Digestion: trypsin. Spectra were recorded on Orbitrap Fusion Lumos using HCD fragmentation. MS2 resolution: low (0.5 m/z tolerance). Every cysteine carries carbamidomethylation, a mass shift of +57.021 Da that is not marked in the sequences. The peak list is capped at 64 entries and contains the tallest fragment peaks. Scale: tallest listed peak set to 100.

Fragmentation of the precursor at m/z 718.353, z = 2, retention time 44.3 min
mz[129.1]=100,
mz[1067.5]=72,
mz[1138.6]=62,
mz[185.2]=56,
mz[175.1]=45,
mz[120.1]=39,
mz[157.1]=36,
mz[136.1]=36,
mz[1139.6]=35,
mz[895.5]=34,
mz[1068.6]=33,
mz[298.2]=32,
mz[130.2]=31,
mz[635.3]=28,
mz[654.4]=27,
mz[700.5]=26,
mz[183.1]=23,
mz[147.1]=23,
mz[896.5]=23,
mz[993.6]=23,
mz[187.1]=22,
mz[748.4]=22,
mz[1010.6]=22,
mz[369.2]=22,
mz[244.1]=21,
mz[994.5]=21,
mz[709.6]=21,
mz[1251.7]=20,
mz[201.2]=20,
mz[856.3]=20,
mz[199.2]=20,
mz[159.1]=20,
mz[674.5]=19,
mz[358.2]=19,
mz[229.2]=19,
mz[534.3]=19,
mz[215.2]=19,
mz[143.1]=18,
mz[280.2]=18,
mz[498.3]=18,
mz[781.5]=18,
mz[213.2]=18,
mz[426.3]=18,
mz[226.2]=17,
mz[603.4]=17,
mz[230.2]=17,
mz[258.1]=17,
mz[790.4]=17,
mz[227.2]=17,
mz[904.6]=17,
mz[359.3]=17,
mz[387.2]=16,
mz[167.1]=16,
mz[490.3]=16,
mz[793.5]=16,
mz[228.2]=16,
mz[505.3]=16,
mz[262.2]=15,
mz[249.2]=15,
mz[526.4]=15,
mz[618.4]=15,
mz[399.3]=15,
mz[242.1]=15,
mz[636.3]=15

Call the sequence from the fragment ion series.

A precursor at m/z 718.353 with charge 2+ means a neutral mass of 1434.691 Da.

For the y series, read from the C-terminus and start from water plus a proton (19.018):
y1 175.1: +156.1 = R
y ion 534.3: +359.2 = an open gap
y ion 635.3: +101.0 = T
y ion 748.4: +113.1 = L/I
y ion 895.5: +147.1 = F
y ion 1010.6: +115.1 = D
y ion 1067.5: +56.9 = G
y ion 1138.6: +71.1 = A
y ion 1251.7: +113.1 = L/I
Between the last y ion and the whole peptide (MH+): 184.0 = a mass that would fit A + L/I, or P + S

The b ladder begins at 1.007 (a proton) and is read from the N-terminus:
b2 185.2: +184.2 = a mass that would fit A + L/I, or P + S
b3 298.2: +113.0 = L/I
b4 369.2: +71.0 = A
b5 426.3: +57.1 = G

Combined: [184.2 Da]LAGDFLT[359.2 Da]R. These steps give only the mass of each gap. Each L may be isoleucine.

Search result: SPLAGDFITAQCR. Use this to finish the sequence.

184.2: SP, 184.085 by calculation
359.2: AQC(cam), 359.126 by calculation
Whole peptide: calculated 1434.693 Da, measured 1434.691.

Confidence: very high
Interpreted peaks: [(120.1, "imm F"), (157.1, "a2"), (167.1, "b2-H2O"), (175.1, "y1"), (185.2, "b2"), (280.2, "b3-H2O"), (298.2, "b3"), (369.2, "b4"), (426.3, "b5"), (534.3, "y4"), (635.3, "y5"), (636.3, "y5 13C"), (709.6, "prec-H2O++"), (748.4, "y6"), (895.5, "y7"), (896.5, "y7 13C"), (1010.6, "y8"), (1067.5, "y9"), (1068.6, "y9 13C"), (1138.6, "y10"), (1139.6, "y10 13C"), (1251.7, "y11")]